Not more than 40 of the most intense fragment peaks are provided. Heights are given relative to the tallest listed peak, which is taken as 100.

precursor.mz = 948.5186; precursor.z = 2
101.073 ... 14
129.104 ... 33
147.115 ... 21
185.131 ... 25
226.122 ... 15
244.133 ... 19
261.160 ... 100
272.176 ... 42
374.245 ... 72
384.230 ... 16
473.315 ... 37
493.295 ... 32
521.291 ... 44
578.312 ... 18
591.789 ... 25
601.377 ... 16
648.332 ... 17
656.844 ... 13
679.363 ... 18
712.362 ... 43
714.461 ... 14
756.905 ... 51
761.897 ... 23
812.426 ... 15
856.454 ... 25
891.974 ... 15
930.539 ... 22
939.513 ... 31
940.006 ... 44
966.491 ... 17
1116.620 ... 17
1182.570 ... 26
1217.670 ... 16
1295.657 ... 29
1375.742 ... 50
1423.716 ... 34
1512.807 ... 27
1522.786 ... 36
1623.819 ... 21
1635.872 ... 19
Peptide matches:
#1 IAAQHGTTWSELQVINK (confidence 99%)
Mods: none | Calculated mass: 1894.9901 Da | Precursor error: +17.2 ppm | Intensity explained: 92% | Bond coverage: 14 of 16 | Order not fixed by the main ion series: A3-Q4, S10-E11
Ions assigned:
- Imm-Q, 101.073
- y1-H2O, 129.104
- y1, 147.115
- b2, 185.131
- y2-NH3, 244.133
- y2, 261.160
- y3, 374.245
- b4, 384.230
- y4, 473.315
- a5, 493.295
- b5, 521.291
- b6, 578.312
- b11(2+), 591.789
- y5, 601.377
- b12(2+), 648.332
- b7, 679.363
- b13(2+), 712.362
- y6, 714.461
- y13(2+), 756.905
- b14(2+), 761.897
- y14-NH3(2+), 812.426
- y15(2+), 856.454
- y16(2+), 891.974
- y8, 930.539
- precursor-H2O(2+), 939.513
- precursor-NH3(2+), 940.006
- b9, 966.491
- y9, 1116.620
- b11, 1182.570
- y10, 1217.670
- b12, 1295.657
- y12, 1375.742
- b13, 1423.716
- y13, 1512.807
- b14, 1522.786
- b15, 1635.872

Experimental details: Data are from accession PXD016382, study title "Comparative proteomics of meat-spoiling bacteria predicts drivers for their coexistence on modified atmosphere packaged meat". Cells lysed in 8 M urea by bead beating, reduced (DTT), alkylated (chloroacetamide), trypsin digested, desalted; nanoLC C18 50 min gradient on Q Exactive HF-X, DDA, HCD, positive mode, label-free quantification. Experimental condition: material: bacterial cells; medium: meat simulation medium; time: exponential growth phase. Proteins were proteolysed with trypsin. These are HCD spectra acquired on Q Exactive HF-X.